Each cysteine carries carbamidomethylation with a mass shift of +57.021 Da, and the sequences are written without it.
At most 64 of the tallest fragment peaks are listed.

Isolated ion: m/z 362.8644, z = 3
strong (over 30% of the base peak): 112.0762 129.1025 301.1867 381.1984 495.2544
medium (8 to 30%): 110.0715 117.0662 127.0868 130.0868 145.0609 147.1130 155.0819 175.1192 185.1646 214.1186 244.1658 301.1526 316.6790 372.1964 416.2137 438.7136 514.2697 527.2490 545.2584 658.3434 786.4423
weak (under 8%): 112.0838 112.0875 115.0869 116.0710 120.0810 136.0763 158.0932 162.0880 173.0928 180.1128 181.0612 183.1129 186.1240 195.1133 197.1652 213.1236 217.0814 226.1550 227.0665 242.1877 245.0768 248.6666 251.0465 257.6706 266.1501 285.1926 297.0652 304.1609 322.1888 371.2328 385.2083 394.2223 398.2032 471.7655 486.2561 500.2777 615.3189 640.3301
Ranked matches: {"SGK(+27.99)KLEDGPK": "85%"}
Mods: formylation on K3
Formula: C46H79N13O17
Backbone bonds with an ion: 9 of 9
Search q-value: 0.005
Order not fixed by the main ion series: none
Fragment annotation: y_1-H2O = 129.1025, y_3 = 301.1867, y_6 = 658.3434, y_2 = 244.1658, y_7 = 786.4423, y_1 = 147.1130, y_4 = 416.2137, y_1-NH3 = 130.0868, b_2 = 145.0609, y_5 = 545.2584, a_2 = 117.0662, b_3 = 301.1526, y_5-H2O = 527.2490, int KLED = 486.2561, y_6-H2O = 640.3301, y_2-H2O = 226.1550, y_9++ = 500.2777, y_4-H2O = 398.2032, y_7-NH3++ = 385.2083, y_8++ = 471.7655

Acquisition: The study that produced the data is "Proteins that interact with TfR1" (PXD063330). The specimen is from Homo sapiens. The sample: material: cell lysate immunoprecipitate; genotype: stable Flag-TfR1 expression; treatment: anti-Flag pull-down (bait Flag-TfR1); extract: anti-Flag immunoprecipitation, gel-excised tryptic digest. Digestion enzyme: trypsin. How were the spectra acquired? On Q Exactive, using HCD.